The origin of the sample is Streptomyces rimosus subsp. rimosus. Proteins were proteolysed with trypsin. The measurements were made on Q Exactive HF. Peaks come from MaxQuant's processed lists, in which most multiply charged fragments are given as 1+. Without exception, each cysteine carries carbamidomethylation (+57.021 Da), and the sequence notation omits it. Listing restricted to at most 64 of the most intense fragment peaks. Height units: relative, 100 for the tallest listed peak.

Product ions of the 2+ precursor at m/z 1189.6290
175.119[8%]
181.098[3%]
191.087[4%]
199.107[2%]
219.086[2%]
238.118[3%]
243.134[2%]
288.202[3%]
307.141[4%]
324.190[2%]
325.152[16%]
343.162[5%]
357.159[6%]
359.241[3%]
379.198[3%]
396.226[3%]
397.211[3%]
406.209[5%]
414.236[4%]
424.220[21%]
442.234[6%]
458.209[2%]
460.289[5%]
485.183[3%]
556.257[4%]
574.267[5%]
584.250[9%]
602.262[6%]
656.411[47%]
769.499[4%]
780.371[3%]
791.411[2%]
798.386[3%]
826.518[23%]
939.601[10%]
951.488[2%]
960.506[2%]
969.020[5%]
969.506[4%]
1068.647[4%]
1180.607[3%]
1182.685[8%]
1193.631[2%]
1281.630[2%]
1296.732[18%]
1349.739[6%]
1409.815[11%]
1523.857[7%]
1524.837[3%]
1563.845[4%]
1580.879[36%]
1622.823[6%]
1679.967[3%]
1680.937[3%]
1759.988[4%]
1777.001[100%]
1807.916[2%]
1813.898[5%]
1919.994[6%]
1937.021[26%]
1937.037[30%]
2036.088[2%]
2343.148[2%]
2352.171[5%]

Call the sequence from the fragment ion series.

The neutral mass calculated from the precursor m/z 1189.6290 and charge 2+ is 2377.243 Da.

y series, read from the C-terminus, beginning at water plus a proton (19.018):
y1 175.119: +156.101 = R
y2 288.202: +113.083 = L/I
y3 359.241: +71.039 = A
y4 460.289: +101.048 = T
y6 656.411: +196.122 = tentatively P + V, order unknown
y7 769.499: +113.088 = L/I
y8 826.518: +57.019 = G
y9 939.601: +113.083 = L/I
y10 1068.647: +129.046 = E
y11 1182.685: +114.038 = N
y12 1296.732: +114.047 = N
y13 1409.815: +113.083 = L/I
y14 1523.857: +114.042 = N
y15 1580.879: +57.022 = G
y17 1777.001: +196.122 = tentatively P + V, order unknown
y18 1937.021: +160.020 = C(+57.02)
y19 2036.088: +99.067 = V
Final y -> MH+: 342.16 = tentatively R + W, order unknown

b series read N-terminus first; origin at a proton (1.007):
b 343.162: +342.155 = residues left unassigned
b 442.234: +99.072 = V
b 602.262: +160.028 = C(+57.02)
b 798.386: +196.124 = tentatively P + V, order unknown

These steps get as far as <gap 342.155>VC<gap 196.124>GNLNNELGL<gap 196.122>TALR, leaving the gaps open. Each L may be isoleucine.

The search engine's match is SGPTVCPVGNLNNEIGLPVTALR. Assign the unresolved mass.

342.155 = SGPT (calculated 342.154)
196.124 = PV (calculated 196.121)
196.122 = PV (calculated 196.121)
The peptide's calculated mass is 2377.242 Da.

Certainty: 0.99
Peak annotations: 175.12 = y_1, 181.10 = int PT-H2O, 199.11 = int PT, 243.13 = int EI, 288.20 = y_2, 325.15 = b_4-H2O, 343.16 = b_4, 357.16 = int VCP, 359.24 = y_3, 414.24 = a_5, 424.22 = b_5-H2O, 442.23 = b_5, 458.21 = int PTVC, 460.29 = y_4, 574.27 = a_6, 584.25 = b_6-H2O, 602.26 = b_6, 656.41 = y_6, 769.50 = y_7, 780.37 = b_8-H2O, 798.39 = b_8, 826.52 = y_8, 939.60 = y_9, 960.51 = y_18-NH3^2, 969.02 = y_18^2, 1068.65 = y_10, 1182.69 = y_11, 1296.73 = y_12, 1409.82 = y_13, 1523.86 = y_14, 1563.85 = y_15-NH3, 1580.88 = y_15, 1759.99 = y_17-NH3, 1777.00 = y_17, 1919.99 = y_18-NH3, 1937.02 = y_18, 2036.09 = y_19